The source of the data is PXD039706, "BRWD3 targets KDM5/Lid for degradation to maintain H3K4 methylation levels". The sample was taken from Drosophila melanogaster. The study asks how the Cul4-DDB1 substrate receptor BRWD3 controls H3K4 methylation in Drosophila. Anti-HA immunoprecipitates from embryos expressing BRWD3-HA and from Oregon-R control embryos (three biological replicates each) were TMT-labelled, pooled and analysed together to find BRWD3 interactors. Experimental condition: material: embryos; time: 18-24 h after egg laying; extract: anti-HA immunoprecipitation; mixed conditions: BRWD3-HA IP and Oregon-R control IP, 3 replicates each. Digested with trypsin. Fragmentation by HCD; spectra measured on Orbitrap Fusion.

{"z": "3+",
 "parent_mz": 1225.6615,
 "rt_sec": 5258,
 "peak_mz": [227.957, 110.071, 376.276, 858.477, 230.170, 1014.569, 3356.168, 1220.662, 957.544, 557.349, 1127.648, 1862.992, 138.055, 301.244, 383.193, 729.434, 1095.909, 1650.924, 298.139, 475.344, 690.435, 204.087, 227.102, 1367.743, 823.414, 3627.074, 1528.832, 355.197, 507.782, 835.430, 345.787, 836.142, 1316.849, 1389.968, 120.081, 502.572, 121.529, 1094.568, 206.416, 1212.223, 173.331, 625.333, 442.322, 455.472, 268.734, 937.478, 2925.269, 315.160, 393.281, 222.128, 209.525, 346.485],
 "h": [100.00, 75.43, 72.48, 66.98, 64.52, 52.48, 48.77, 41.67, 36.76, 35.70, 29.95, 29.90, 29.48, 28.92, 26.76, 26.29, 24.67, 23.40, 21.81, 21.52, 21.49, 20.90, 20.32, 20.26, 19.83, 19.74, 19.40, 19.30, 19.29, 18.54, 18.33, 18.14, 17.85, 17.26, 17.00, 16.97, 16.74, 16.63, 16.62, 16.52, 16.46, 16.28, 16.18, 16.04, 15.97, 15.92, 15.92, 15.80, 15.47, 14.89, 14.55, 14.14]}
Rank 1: [TMT6plex]-VIDTAEVGLTTAQFHPDGLIFGTGTVDSQVK[TMT6plex]
Conf.: very high, 99%
Modified residues: a TMT 6/10/11-plex tag on the N-terminus and a TMT 6/10/11-plex tag on K31
Calculated monoisotopic mass: 3673.9609 Da
Error: +0.5 ppm
Share of listed intensity explained: 51%
Bond coverage: 15 of 30
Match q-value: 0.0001
Taxon: Drosophila melanogaster
Observed mass: 3673.963 Da
Order taken from the database: V1-I2, T4-A5, T10-Q13, F14-H15, P16-D17, G18-I20, G22-D27, S28-Q29
Fragment matches: {"immonium H": 110.07, "y_1": 376.28, "b_6": 858.48, "tag ion": 230.17, "b_8": 1014.57, "y_10": 1220.66, "b_7": 957.54, "b_3": 557.35, "b_9": 1127.65, "y_16": 1862.99, "a_1": 301.24, "int PDGL": 383.19, "b_5": 729.43, "y_14": 1650.92, "y_2": 475.34, "y_4": 690.44, "y_11": 1367.74, "b_13": 1528.83, "immonium F": 120.08, "b_2": 442.32}